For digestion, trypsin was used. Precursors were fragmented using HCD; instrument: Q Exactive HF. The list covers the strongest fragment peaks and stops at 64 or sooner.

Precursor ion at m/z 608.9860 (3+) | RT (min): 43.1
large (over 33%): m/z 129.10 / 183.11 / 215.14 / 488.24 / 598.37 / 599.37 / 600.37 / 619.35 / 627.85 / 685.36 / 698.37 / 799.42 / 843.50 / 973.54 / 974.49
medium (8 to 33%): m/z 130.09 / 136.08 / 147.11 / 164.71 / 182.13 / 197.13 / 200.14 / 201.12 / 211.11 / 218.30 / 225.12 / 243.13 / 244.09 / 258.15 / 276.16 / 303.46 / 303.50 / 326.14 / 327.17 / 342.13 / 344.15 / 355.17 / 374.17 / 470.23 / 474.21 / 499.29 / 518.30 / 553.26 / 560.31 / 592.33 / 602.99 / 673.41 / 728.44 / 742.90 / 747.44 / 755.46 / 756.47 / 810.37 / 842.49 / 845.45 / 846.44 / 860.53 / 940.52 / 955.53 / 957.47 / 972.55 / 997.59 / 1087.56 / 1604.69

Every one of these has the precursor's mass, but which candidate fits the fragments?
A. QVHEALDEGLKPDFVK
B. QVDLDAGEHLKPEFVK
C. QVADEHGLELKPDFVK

Best fit: B

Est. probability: 0.99
Fragment ions: y1 147.11 | y3++ 197.13 | y5 619.35 | y6 747.44 | y7 860.53 | y8 997.59 | y8++ 499.29 | y10++ 592.33 | y11++ 627.85 | y12++ 685.36 | y14++ 799.42 | y1-H2O 129.10 | y1-NH3 130.09 | y7-NH3 843.50 | b2-NH3 211.11 | b3-NH3 326.14 | b5-H2O 553.26 | b8-H2O 810.37 | b9-H2O++ 474.21 | a2 200.14 | p-H2O+++ 602.99 | int. DAG 244.09 | int. DLD 344.15 | int. PEF 374.17
Probable co-eluting peptide: KIEFPLPDEK, charge 2, m/z 608.34; its peaks: y2 276.16 | y4 488.24 | b4 518.30 | y6 698.37 | b8 940.52 | y8 974.49 | y9 1087.56